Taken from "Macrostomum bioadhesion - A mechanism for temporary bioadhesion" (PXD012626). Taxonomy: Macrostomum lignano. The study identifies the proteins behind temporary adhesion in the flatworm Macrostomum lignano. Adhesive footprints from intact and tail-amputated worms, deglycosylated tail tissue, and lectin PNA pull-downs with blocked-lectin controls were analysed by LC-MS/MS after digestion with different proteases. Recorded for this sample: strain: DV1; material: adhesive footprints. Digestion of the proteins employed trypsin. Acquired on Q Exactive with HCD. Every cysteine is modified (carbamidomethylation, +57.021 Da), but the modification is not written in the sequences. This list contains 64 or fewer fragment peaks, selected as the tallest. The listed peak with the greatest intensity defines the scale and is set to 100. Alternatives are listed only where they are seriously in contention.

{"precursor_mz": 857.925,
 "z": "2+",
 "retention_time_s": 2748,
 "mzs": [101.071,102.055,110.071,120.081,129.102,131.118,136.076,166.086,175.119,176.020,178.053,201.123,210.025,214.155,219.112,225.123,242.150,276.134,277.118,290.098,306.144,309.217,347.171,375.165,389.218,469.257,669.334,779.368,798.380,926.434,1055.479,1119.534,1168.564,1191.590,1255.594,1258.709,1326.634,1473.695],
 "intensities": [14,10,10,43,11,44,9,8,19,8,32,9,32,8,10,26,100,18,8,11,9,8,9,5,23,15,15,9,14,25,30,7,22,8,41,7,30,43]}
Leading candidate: LQFASLEQEAEFFR
Est. probability: 99%
Theoretical neutral mass: 1713.8362 Da
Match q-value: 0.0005
Precursor neutral mass: 1713.835 Da
Residues the ladder does not order: L1-Q2, A10-E11
Fragment ions:
242.150	b2
120.081	immonium F
1473.695	y12
1255.594	y10
1326.634	y11
1055.479	y8
225.123	b2-17
926.434	y7
389.218	b3
1168.564	y9
175.119	y1
276.134	internal QF
669.334	y5
469.257	y3
101.071	immonium Q
798.380	y6
102.055	immonium E
219.112	internal FA
201.123	internal SL
306.144	internal FAS
347.171	internal QFA
214.155	a2
277.118	internal EF